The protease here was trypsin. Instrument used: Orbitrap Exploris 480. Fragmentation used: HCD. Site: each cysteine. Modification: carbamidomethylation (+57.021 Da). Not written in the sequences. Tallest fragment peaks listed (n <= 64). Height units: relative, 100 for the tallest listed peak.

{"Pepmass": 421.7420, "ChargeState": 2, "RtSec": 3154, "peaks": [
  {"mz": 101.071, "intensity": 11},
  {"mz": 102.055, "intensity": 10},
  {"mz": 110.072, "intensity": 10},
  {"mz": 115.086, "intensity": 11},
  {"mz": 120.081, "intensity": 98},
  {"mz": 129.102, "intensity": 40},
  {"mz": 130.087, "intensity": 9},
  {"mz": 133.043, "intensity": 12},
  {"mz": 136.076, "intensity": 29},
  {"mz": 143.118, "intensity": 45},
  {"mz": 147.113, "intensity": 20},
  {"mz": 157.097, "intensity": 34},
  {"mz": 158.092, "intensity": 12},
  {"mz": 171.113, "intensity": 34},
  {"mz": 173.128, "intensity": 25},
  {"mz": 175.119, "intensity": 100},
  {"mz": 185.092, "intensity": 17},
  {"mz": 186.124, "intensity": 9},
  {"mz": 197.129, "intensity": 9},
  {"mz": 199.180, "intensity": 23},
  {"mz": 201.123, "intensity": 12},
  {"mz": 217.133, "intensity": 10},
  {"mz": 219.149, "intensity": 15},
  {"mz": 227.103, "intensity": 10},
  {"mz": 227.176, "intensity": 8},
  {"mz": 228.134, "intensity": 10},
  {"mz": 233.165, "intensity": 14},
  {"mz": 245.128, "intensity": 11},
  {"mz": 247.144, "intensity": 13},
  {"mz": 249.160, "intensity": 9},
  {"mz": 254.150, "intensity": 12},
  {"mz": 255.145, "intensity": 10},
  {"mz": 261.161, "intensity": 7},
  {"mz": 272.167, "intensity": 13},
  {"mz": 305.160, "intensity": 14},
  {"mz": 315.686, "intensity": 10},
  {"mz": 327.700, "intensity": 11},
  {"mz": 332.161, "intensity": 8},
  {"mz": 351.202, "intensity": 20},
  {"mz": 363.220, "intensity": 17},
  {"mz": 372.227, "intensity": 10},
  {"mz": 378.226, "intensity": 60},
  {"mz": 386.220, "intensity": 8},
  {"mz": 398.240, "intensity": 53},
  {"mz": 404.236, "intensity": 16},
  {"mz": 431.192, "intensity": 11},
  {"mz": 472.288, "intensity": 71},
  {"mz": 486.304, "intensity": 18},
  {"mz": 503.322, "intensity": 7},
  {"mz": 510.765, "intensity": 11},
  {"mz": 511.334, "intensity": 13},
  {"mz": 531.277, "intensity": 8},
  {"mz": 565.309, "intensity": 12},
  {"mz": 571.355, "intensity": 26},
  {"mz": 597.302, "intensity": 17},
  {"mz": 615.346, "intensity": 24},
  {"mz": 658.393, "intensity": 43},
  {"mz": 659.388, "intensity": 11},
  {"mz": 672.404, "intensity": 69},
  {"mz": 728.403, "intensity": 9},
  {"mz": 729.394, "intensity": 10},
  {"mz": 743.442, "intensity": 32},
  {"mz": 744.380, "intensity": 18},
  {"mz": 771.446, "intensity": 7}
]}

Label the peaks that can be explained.
F immonium: 120.081
y1-H2O+: 129.102
y1-NH3+: 130.087
y1+: 147.113
a2+: 157.097
b2+: 185.092
b3+: 332.161
y7++: 378.226
y4+: 398.240
y6+: 658.393

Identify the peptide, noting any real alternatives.
SPFIPGPK
Match probability: 99%

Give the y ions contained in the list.
y1, y4, y6 and y7.